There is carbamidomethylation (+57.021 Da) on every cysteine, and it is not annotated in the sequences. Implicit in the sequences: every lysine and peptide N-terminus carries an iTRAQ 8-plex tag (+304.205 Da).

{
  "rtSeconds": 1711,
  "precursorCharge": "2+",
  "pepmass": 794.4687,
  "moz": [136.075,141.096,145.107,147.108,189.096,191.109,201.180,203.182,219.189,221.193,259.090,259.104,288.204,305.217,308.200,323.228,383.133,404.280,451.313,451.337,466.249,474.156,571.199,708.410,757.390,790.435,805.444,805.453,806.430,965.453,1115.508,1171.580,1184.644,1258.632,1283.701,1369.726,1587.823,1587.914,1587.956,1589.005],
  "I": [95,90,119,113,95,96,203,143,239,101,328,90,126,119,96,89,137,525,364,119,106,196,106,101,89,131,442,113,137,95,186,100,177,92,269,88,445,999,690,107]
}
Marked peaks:
m/z 451.313: y1 +K
m/z 1184.644: y7
m/z 404.280: b1 +V
m/z 790.435: b4 +WAE
m/z 136.075: Y immonium
Plausible peptides:
  VWAEYALK	60%
  VWAEIYAK	30%
More than one sequence is compatible with the scan.
Observed mass: 1586.923 Da

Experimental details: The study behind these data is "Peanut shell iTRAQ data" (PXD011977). Species of origin: Arachis hypogaea. Proteomic identification and quantitation of peanut shells under different treatment conditions. Samples were iTRAQ-labelled, pooled into two multiplexed sets, and each set was separated into high-pH reversed-phase fractions analysed by LC-MS/MS. Experimental condition: run type: fraction series; material: shell; extract: high-pH reversed-phase peptide fraction; itraq channels: mixed treatment conditions. Peptides were generated by digestion with trypsin. Spectrometer: TripleTOF 5600.